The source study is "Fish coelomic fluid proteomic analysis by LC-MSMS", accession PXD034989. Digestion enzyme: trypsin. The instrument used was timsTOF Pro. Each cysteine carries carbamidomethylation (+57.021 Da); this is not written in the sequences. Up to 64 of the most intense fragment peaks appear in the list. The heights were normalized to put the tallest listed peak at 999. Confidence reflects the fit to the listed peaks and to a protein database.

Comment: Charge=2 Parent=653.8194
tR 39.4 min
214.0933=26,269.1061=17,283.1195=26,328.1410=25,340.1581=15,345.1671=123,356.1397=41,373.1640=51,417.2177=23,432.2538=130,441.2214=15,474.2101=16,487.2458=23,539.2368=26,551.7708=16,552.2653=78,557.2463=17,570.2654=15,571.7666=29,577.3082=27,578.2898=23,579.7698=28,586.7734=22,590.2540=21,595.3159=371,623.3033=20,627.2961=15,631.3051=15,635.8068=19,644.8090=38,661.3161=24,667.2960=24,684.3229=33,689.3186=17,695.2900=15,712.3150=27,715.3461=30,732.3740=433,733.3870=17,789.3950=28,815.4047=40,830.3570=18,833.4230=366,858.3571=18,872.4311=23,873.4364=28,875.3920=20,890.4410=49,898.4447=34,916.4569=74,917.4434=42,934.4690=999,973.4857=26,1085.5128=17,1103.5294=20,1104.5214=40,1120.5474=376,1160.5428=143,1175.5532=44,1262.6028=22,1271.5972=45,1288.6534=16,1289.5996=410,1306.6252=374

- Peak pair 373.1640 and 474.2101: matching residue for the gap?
  Spacing 101.0461 -> threonine (T), residue mass 101.0477.

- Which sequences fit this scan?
  WWTTHYSVAR, 99%

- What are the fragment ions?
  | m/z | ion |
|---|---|
| 432.2538 | y4 |
| 595.3159 | y5 |
| 732.3740 | y6 |
| 833.4230 | y7 |
| 417.2177 | y7++ |
| 934.4690 | y8 |
| 1120.5474 | y9 |
| 373.1640 | b2 |
| 474.2101 | b3 |
| 712.3150 | b5 |
| 577.3082 | y5-H2O |
| 578.2898 | y5-NH3 |
| 715.3461 | y6-NH3 |
| 815.4047 | y7-H2O |
| 916.4569 | y8-H2O |
| 917.4434 | y8-NH3 |
| 1103.5294 | y9-NH3 |
| 551.7708 | y9-H2O++ |
| 552.2653 | y9-NH3++ |
| 557.2463 | b4-H2O |
| 345.1671 | a2 |
| 684.3229 | a5 |
| 644.8090 | precursor-H2O++ |
| 1306.6252 | precursor |
| 340.1581 | internal TTH |

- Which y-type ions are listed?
  y4, y5, y6, y7, y8 and y9.